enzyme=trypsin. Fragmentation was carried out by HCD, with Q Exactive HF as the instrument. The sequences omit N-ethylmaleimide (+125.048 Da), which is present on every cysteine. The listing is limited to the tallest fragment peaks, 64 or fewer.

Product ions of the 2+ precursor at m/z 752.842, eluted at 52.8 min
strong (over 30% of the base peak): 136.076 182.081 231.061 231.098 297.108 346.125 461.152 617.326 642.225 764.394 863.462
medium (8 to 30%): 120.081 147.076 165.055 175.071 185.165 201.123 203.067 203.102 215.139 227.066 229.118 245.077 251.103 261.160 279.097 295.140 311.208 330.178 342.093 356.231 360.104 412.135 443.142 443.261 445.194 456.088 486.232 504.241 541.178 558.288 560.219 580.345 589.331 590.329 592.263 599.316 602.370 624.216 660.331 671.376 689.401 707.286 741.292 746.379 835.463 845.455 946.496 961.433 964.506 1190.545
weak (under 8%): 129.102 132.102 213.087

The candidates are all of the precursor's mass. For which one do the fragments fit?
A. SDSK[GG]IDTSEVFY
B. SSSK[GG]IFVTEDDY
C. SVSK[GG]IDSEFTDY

SSSK[GG]IFVTEDDY, option B. b and y ions with a match: 2 for A, 12 for B and 2 for C.

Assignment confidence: very high
Explained peaks: 182.081 is y1; 297.108 is y2; 412.135 is y3; 541.178 is y4; 642.225 is y5; 741.292 is y6; 175.071 is b2; 504.241 is b4; 617.326 is b5; 764.394 is b6; 863.462 is b7; 964.506 is b8; 279.097 is y2-H2O; 624.216 is y5-H2O; 486.232 is b4-H2O; 599.316 is b5-H2O; 746.379 is b6-H2O; 845.455 is b7-H2O; 946.496 is b8-H2O; 147.076 is a2; 589.331 is a5; 835.463 is a7; 201.123 is int VT; 203.067 is int DD-CO; 203.102 is int TE-CO; 213.087 is int TE-H2O; 227.066 is int ED-H2O; 231.061 is int DD; 231.098 is int TE; 245.077 is int ED; 261.160 is int IF; 330.178 is int SK[GG]; 342.093 is int EDD-H2O; 346.125 is int TED; 356.231 is int K[GG]I; 360.104 is int EDD; 443.261 is int SK[GG]I; 445.194 is int VTED; 461.152 is int TEDD; 590.329 is int SK[GG]IF; 602.370 is int K[GG]IFV; 120.081 is F immonium; 136.076 is Y immonium